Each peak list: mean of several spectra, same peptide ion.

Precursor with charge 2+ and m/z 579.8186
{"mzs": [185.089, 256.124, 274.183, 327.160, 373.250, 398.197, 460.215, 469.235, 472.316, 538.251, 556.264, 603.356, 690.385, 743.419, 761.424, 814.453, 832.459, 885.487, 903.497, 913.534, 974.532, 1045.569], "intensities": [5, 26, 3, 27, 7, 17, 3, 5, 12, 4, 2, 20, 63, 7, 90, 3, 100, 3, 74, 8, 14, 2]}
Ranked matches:
1. (+42.01)-AAAAAASMVVVR - 0.99
Mods: acetylation on the N-terminus; Calculated mass: 1157.6227 Da; Backbone bonds with an ion: 10 of 11; Order taken from the database: V11-R12
Ions assigned: 274.183 is y2; 373.250 is y3; 472.316 is y4; 603.356 is y5; 690.385 is y6; 761.424 is y7; 832.459 is y8; 903.497 is y9; 974.532 is y10; 1045.569 is y11; 185.089 is b2; 256.124 is b3; 327.160 is b4; 398.197 is b5; 469.235 is b6; 556.264 is b7; 743.419 is y7-H2O; 814.453 is y8-H2O; 885.487 is y9-H2O; 538.251 is b7-H2O

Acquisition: Species sampled: Zea mays. Fragmentation was done with CID.